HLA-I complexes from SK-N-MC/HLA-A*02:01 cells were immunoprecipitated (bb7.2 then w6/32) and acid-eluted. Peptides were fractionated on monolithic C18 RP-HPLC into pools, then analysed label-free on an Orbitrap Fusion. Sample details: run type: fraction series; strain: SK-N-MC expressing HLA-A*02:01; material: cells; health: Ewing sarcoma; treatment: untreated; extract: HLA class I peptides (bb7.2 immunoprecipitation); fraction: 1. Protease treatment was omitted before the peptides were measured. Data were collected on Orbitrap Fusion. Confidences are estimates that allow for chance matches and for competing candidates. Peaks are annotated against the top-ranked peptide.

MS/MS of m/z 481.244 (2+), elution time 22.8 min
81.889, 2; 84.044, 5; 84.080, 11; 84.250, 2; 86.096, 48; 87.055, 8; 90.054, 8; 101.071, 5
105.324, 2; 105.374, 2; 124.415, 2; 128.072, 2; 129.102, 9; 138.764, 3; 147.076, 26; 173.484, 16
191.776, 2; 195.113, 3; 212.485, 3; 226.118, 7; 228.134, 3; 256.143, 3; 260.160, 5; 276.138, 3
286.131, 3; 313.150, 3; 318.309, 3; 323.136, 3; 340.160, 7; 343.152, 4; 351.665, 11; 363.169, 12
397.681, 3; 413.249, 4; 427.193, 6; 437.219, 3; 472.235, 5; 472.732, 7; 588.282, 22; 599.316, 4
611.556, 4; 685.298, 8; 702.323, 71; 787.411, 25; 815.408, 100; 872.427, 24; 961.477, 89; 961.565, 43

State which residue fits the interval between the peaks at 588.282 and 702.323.
Spacing 114.041 -> asparagine (N), residue mass 114.043.

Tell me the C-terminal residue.
A, that is, alanine.

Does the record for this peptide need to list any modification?
Yes, namely oxidation on M2.

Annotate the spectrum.
90.054 (y1) | 147.076 (y2) | 260.160 (y3) | 599.316 (y6) | 276.138 (b2) | 363.169 (b3) | 588.282 (b5) | 702.323 (b6) | 351.665 (b6^2) | 815.408 (b7) | 872.427 (b8) | 286.131 (b5-NH3^2) | 685.298 (b6-NH3) | 343.152 (b6-NH3^2) | 787.411 (a7) | 472.235 (prec-H2O^2) | 472.732 (prec-NH3^2) | 961.477 (prec) | 226.118 (int PQ) | 228.134 (int NI) | 313.150 (int SPQ) | 340.160 (int PQN) | 427.193 (int SPQN) | 84.044 (imm(Q-NH3)) | 84.080 (imm(K-NH3)) | 86.096 (imm(L/I)) | 87.055 (imm(N)) | 101.071 (imm(Q))

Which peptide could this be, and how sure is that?
KM(+15.99)SPQNIGA (confidence 0.99)

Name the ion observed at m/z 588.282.
The peak at m/z 588.282 is assigned to b5, which represents the first 5 residues (KMSPQ), charge 1+.

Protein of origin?
AT-rich interactive domain-containing protein 5B (ARID5B, Q14865), residues 1000 to 1008.

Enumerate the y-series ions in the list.
y1, y2, y3 and y6.